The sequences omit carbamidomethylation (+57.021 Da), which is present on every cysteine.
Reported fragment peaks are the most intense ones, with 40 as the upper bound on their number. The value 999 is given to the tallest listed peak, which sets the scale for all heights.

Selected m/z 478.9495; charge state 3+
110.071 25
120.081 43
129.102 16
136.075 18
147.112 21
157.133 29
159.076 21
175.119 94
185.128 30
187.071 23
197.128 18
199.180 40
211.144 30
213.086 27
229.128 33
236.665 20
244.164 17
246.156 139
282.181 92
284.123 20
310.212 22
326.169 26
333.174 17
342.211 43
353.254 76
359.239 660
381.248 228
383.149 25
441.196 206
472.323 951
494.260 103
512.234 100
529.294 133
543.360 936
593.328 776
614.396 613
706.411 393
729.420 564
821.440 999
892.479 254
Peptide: VPLAPDIDAAIIAR - 0.99
Chemical formula: C65H111N17O19
Calculated mass: 1433.8242 Da
Matched intensity: 95%
Bond coverage: 11 of 13
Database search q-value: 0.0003
Residues the ladder does not order: V1-P2, P5-D6
Assigned peaks:
175.119	y1
246.156	y2
359.239	y3
472.323	y4
236.665	y4++
543.360	y5
614.396	y6
729.420	y7
197.128	b2
310.212	b3
381.248	b4
593.328	b6
706.411	b7
821.440	b8
892.479	b9
229.128	y2-NH3
342.211	y3-NH3
353.254	a4
157.133	internal LA-CO
159.076	internal DA-CO
185.128	internal LA
187.071	internal DA
211.144	internal PL
213.086	internal PD
282.181	internal PLA
284.123	internal APD
326.169	internal PDI
441.196	internal PDID
494.260	internal PLAPD
512.234	internal PDIDA

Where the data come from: Enzyme: trypsin. Instrument of acquisition: Q Exactive.